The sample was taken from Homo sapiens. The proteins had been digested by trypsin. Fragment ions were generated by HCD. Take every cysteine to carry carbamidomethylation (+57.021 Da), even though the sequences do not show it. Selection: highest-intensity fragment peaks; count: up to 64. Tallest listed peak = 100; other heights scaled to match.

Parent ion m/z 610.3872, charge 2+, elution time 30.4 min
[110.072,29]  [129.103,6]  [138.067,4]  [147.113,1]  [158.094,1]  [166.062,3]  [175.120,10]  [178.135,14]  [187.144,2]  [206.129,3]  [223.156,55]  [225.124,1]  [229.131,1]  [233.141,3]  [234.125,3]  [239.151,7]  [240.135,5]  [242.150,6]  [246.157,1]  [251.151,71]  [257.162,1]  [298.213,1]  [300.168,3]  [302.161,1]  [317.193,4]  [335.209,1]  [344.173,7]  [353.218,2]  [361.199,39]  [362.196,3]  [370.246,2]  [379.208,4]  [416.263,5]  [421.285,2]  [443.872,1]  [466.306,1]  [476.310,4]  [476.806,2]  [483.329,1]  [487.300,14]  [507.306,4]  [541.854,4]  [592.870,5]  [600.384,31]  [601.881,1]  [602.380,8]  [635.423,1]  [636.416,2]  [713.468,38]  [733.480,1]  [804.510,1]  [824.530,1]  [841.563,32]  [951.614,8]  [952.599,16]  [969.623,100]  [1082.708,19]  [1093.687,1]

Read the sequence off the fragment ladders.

Precursor (2+) at m/z 610.3872: neutral mass 1218.760 Da.

The y-ion series, read from the C-terminus, with a start of 19.018 (water plus a proton):
y1 175.120: +156.102 = R
y2 246.157: +71.037 = A
y3 317.193: +71.036 = A
y4 416.263: +99.070 = V
y5 487.300: +71.037 = A
y6 600.384: +113.084 = L/I
y7 713.468: +113.084 = L/I
y8 841.563: +128.095 = K
y9 969.623: +128.060 = Q
y10 1082.708: +113.085 = L/I
Last y ion to whole peptide (MH+): 137.06 = H

The b-ion series, read from the N-terminus, with a start of 1.007 (one proton):
b2 251.151: +250.144 = possibly H + L/I
b3 379.208: +128.057 = Q
b4 507.306: +128.098 = K
b6 733.480: +226.174 = a mass that would fit L/I + L/I
b7 804.510: +71.030 = A

matched_peptide = HLQKILAVAAR; calculated_mass = 1218.756 Da. Caveat: nothing in these steps tells L from I.

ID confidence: confident, 99%
Assigned peaks: H immonium (110.07) | y1-NH3 (158.09) | y1 (175.12) | a2 (223.16) | y2-NH3 (229.13) | b2-H2O (233.14) | int. LQ (242.15) | y2 (246.16) | b2 (251.15) | int. QK (257.16) | int. ILA (298.21) | y3-NH3 (300.17) | y3 (317.19) | b3-H2O (361.20) | int. LQK (370.25) | b3 (379.21) | y4 (416.26) | y8 2+ (421.29) | y9-NH3 2+ (476.81) | int. LQKI (483.33) | y5 (487.30) | b4 (507.31) | y10 2+ (541.85) | y6 (600.38) | b5-H2O (602.38) | y7 (713.47) | b6 (733.48) | b7 (804.51) | y8-NH3 (824.53) | y8 (841.56) | y9-NH3 (952.60) | y9 (969.62) | y10 (1082.71)